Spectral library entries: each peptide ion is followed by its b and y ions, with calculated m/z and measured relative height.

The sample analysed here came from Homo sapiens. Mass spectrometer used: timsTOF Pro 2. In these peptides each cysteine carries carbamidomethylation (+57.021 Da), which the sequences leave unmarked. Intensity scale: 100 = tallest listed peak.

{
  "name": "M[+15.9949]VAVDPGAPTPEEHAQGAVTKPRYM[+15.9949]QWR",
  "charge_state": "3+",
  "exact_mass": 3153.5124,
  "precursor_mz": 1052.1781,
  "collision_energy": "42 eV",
  "peaks": [[1052.01,88,"b21^2"],[1052.01,100,"y17^2"],[1052.51,51,"b11"],[1052.51,100,"y7"],[1260.12,77,"b24^2"],[1310.59,39,"b13"],[1419.19,79,"y25^2"]]
}

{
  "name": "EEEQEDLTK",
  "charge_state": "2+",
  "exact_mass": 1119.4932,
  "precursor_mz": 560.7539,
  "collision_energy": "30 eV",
  "peaks": [[248.16,42,"y2"],[259.09,22,"b2"],[361.24,35,"y3"],[388.14,28,"b3"],[476.27,37,"y4"],[516.19,20,"b4"],[605.31,67,"y5"],[645.24,44,"b5"],[733.37,77,"y6"],[862.42,75,"y7"],[873.35,30,"b7"],[991.46,100,"y8"]]
}

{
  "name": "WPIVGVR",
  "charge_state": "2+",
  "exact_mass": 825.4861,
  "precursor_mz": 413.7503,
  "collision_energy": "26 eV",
  "peaks": [[284.14,23,"b2"],[331.21,24,"y3"],[397.22,9,"b3"],[430.28,80,"y4"],[496.29,9,"b4"],[543.36,70,"y5"],[640.41,100,"y6"],[652.38,12,"b6"]]
}

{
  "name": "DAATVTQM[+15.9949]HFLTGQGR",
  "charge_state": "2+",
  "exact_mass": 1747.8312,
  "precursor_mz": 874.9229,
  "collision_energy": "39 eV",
  "peaks": [[417.22,50,"y4"],[518.27,57,"y5"],[559.27,74,"b6"],[631.35,100,"y6"],[687.33,78,"b7"],[778.42,70,"y7"],[834.37,51,"b8"],[915.48,39,"y8"],[971.43,57,"b9"],[1062.51,12,"y9"],[1118.49,33,"b10"],[1190.57,32,"y10"],[1231.58,40,"b11"],[1291.62,61,"y11"],[1332.63,32,"b12"]]
}

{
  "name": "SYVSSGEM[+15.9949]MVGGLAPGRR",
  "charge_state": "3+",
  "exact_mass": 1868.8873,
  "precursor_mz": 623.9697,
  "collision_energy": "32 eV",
  "peaks": [[243.15,6,"y4^2"],[251.10,28,"b2"],[350.17,8,"b3"],[363.72,7,"y7^2"],[392.23,5,"y8^2"],[437.20,4,"b4"],[441.77,5,"y9^2"],[485.29,9,"y4"],[507.29,6,"y10^2"],[556.33,3,"y5"],[580.80,11,"y11^2"],[581.26,4,"b6"],[645.33,9,"y12^2"],[673.84,16,"y13^2"],[717.35,40,"y14^2"],[726.44,1,"y7"],[760.87,100,"y15^2"],[783.46,2,"y8"],[810.40,64,"y16^2"],[882.53,5,"y9"],[891.93,7,"y17^2"],[1013.57,4,"y10"],[1087.44,2,"b10"]]
}

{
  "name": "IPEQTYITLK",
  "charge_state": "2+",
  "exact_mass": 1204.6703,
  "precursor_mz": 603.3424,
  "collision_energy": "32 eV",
  "peaks": [[260.20,31,"y2"],[340.19,51,"b3"],[361.24,61,"y3"],[468.25,37,"b4"],[474.33,81,"y4"],[569.29,63,"b5"],[637.39,28,"y5"],[732.36,49,"b6"],[738.44,100,"y6"],[845.44,35,"b7"],[866.50,65,"y7"],[946.49,38,"b8"],[995.54,80,"y8"],[1059.57,32,"b9"],[1092.59,58,"y9"]]
}

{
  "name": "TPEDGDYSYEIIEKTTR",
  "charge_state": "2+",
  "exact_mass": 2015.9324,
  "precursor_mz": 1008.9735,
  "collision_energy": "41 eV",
  "peaks": [[505.31,84,"y4"],[615.23,100,"b6"],[634.35,75,"y5"],[747.44,18,"y6"],[778.29,23,"b7"],[989.56,68,"y8"],[1152.63,18,"y9"],[1512.64,39,"b13"]]
}

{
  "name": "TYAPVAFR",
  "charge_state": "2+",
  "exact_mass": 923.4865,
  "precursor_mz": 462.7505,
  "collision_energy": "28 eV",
  "peaks": [[265.12,13,"b2"],[322.19,8,"y2"],[336.16,7,"b3"],[393.22,20,"y3"],[492.29,28,"y4"],[532.28,11,"b5"],[589.35,100,"y5"],[660.38,93,"y6"],[823.45,15,"y7"]]
}

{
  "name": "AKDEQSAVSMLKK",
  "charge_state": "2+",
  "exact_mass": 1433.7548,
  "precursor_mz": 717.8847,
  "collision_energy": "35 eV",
  "peaks": [[315.17,79,"b3"],[388.29,97,"y3"],[444.21,52,"b4"],[519.33,100,"y4"],[572.27,52,"b5"],[606.36,71,"y5"],[659.30,62,"b6"],[705.43,50,"y6"],[730.34,56,"b7"],[776.47,50,"y7"],[829.41,69,"b8"],[863.50,83,"y8"],[916.44,50,"b9"],[991.56,74,"y9"],[1047.48,53,"b10"],[1120.60,56,"y10"],[1160.56,81,"b11"],[1235.63,72,"y11"],[1288.66,30,"b12"]]
}

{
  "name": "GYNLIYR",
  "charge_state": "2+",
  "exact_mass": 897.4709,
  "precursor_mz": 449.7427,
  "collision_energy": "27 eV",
  "peaks": [[221.09,17,"b2"],[335.14,19,"b3"],[338.18,23,"y2"],[448.22,17,"b4"],[451.27,47,"y3"],[561.30,15,"b5"],[564.35,37,"y4"],[678.39,100,"y5"],[724.37,8,"b6"]]
}

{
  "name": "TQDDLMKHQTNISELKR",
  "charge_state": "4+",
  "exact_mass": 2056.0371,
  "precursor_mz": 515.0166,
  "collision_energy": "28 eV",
  "peaks": [[230.11,29,"b2"],[303.21,33,"y2"],[316.69,65,"y5^2"],[345.14,59,"b3"],[416.30,66,"y3"],[430.25,56,"y7^2"],[460.17,42,"b4"],[480.78,36,"y8^2"],[485.23,30,"b8^2"],[544.81,19,"y9^2"],[545.34,54,"y4"],[549.26,52,"b9^2"],[573.25,31,"b5"],[599.78,26,"b10^2"],[613.34,100,"y10^2"],[632.37,91,"y5"],[656.80,44,"b11^2"],[677.38,33,"y11^2"],[704.29,36,"b6"],[713.34,43,"b12^2"],[742.90,49,"y12^2"],[745.46,84,"y6"],[756.86,31,"b13^2"],[799.45,21,"y13^2"],[821.38,42,"b14^2"],[859.50,38,"y7"],[914.47,6,"y15^2"],[960.55,12,"y8"],[1088.61,13,"y9"],[1225.66,40,"y10"]]
}

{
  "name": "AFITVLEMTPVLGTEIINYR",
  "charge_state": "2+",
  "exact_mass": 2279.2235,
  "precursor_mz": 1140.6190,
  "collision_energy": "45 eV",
  "peaks": [[219.11,46,"b2"],[338.18,37,"y2"],[433.24,28,"b4"],[452.23,38,"y3"],[532.31,59,"b5"],[645.40,50,"b6"],[678.39,17,"y5"],[774.44,58,"b7"],[807.44,34,"y6"],[905.48,30,"b8"],[908.48,30,"y7"],[965.51,100,"y8"],[1006.53,50,"b9"],[1078.59,26,"y9"],[1177.66,9,"y10"],[1202.65,26,"b11"],[1274.71,35,"y11"],[1315.73,18,"b12"],[1372.75,32,"b13"],[1375.76,32,"y12"]]
}

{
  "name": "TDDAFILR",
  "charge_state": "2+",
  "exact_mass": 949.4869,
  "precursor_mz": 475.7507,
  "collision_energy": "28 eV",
  "peaks": [[217.08,16,"b2"],[288.20,14,"y2"],[332.11,15,"b3"],[401.29,43,"y3"],[403.15,15,"b4"],[548.36,43,"y4"],[550.21,7,"b5"],[619.39,60,"y5"],[734.42,100,"y6"],[849.45,33,"y7"]]
}

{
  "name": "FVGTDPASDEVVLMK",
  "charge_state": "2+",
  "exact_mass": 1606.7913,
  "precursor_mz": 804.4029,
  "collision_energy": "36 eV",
  "peaks": [[247.14,43,"b2"],[304.17,37,"b3"],[391.24,65,"y3"],[405.21,41,"b4"],[490.31,48,"y4"],[520.24,75,"b5"],[688.33,54,"b7"],[718.42,12,"y6"],[833.44,37,"y7"],[920.48,39,"y8"],[991.51,9,"y9"],[1019.43,48,"b10"],[1088.57,46,"y10"],[1118.50,44,"b11"],[1203.59,100,"y11"],[1217.57,11,"b12"],[1361.66,51,"y13"]]
}